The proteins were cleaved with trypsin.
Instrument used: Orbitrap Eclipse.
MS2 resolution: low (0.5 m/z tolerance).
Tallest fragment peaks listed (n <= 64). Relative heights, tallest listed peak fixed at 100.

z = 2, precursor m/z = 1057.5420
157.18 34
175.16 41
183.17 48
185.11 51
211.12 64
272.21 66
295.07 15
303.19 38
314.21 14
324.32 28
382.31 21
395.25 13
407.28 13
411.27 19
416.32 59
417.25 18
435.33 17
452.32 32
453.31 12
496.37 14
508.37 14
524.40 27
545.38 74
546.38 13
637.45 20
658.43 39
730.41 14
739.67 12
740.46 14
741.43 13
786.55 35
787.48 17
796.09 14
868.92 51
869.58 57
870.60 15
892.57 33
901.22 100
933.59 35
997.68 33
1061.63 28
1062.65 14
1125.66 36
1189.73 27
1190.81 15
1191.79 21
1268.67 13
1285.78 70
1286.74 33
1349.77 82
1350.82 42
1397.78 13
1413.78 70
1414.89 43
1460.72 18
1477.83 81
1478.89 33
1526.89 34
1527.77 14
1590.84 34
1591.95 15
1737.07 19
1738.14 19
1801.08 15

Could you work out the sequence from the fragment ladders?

The precursor at m/z 1057.5420 with charge 2+ has a neutral mass of 2113.069 Da.

With water plus a proton (19.018) as the starting point, the y ladder from the C-terminus reads:
y1 175.16: +156.14 = R
y2 303.19: +128.03 = K/Q
y3 416.32: +113.13 = L/I
y4 545.38: +129.06 = E
y5 658.43: +113.05 = L/I
y6 786.55: +128.12 = K/Q
y7 933.59: +147.04 = a mass that would fit F, or M(+15.99)
y8 1061.63: +128.04 = K/Q
y9 1189.73: +128.10 = K/Q
y10 1349.77: +160.04 = C(+57.02)
y11 1477.83: +128.06 = K/Q
y12 1590.84: +113.01 = L/I
y14 1801.08: +210.24 = a gap consistent with L/I + P
Mass difference, last y ion to MH+: 313.00 = a stretch that the mass alone does not identify

Here is the b series, read from the N-terminus and starting from a proton (1.007):
b2 185.11: +184.10 = a gap consistent with A + L/I, or P + S
b3 314.21: +129.10 = E
b4 411.27: +97.06 = P
b5 524.40: +113.13 = L/I
b6 637.45: +113.05 = L/I

Result: (184.10 Da)EPLL(K/Q)C(+57.02)(K/Q)(K/Q)(147.04 Da)(K/Q)LEL(K/Q)R, incomplete where a mass is shown. Each L may be isoleucine.

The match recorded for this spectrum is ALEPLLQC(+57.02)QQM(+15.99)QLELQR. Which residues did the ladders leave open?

- AL: calculated 184.121, observed 184.10
- M(+15.99): calculated 147.035, observed 147.04
Peptide mass: 2113.066 Da (calculated).

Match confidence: confident, 99%
Peak assignments: 157.18 a2 or y1-H2O | 175.16 y1 | 185.11 b2 | 303.19 y2 | 314.21 b3 | 411.27 b4 | 416.32 y3 | 417.25 y3 iso1 | 496.37 a5 | 524.40 b5 | 545.38 y4 | 546.38 y4 iso1 | 637.45 b6 | 658.43 y5 | 730.41 y11-H2O++ | 739.67 y11++ | 786.55 y6 | 787.48 y6 iso1 | 796.09 y12++ | 901.22 y14++ | 933.59 y7 | 1061.63 y8 | 1062.65 y8 iso1 | 1189.73 y9 | 1190.81 y9 iso1 | 1349.77 y10 | 1350.82 y10 iso1 | 1460.72 y11-NH3 | 1477.83 y11 | 1478.89 y11 iso1 | 1590.84 y12 | 1591.95 y12 iso1 | 1801.08 y14